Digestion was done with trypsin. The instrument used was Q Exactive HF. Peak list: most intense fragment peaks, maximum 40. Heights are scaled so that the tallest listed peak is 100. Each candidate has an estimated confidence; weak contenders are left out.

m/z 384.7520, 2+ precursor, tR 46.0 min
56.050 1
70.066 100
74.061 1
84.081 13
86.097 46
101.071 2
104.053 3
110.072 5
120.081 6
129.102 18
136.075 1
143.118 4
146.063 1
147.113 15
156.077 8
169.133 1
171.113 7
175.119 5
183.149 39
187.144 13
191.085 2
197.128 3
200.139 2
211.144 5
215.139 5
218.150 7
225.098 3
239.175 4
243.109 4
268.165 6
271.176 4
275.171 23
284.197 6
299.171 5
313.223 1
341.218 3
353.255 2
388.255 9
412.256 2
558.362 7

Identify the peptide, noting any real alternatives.
1) PIGLIGAK - 0.99

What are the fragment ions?
y1	147.113
y2	218.150
y3	275.171
y4	388.255
y6	558.362
b2	211.144
b3	268.165
y1-H2O	129.102
y2-H2O	200.139
a2	183.149
internal-IG-CO	143.118
internal-IG	171.113
internal-IGL	284.197
internal-GLIG	341.218
P immonium	70.066
K-NH3 immonium	84.081
L/I immonium	86.097

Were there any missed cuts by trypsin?
There are none.

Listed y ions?
y1, y2, y3, y4 and y6.

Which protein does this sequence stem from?
Ribosome-associated complex subunit SSZ1 (SSZ1, P38788), residues 411 to 418.